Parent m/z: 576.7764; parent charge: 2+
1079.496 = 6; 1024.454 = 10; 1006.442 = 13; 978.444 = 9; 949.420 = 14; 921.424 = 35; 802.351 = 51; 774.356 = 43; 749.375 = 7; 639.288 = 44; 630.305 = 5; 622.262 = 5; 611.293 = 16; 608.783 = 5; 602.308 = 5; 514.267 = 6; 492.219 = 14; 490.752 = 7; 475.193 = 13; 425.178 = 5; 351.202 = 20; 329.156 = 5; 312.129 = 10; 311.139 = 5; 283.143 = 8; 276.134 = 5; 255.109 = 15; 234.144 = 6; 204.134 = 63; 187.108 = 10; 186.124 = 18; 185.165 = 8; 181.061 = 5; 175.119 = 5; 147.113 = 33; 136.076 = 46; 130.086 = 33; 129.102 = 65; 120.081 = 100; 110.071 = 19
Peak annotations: imm(F) 120.08 | y1-18 129.10 | y1-17 130.09 | imm(Y) 136.08 | y1 147.11 | y2-18 186.12 | y2-17 187.11 | y2 204.13 | b4-18^2 311.14 | b2-17 312.13 | b2 329.16 | y3 351.20 | b3-17 475.19 | y7^2 490.75 | b3 492.22 | y4 514.27 | a4 611.29 | b4-17 622.26 | int(RYFY) 630.31 | b4 639.29 | a5 774.36 | b5 802.35 | a6 921.42 | b6 949.42 | a7 978.44 | b7 1006.44
Top candidate: (+57.02)-DRYFYFGK, probability 90%
PTMs: carbamidomethylation on the N-terminus
Molecular formula: C56H73N13O14
Error: -1.5 ppm
Explained intensity: 87%
Bonds covered: 7 of 7
Protein's organism: Homo sapiens
Precursor neutral mass: 1151.538 Da

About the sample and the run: Species: Homo sapiens. The sample: material: sputum. Enzyme: trypsin. Acquisition instrument: Q Exactive HF.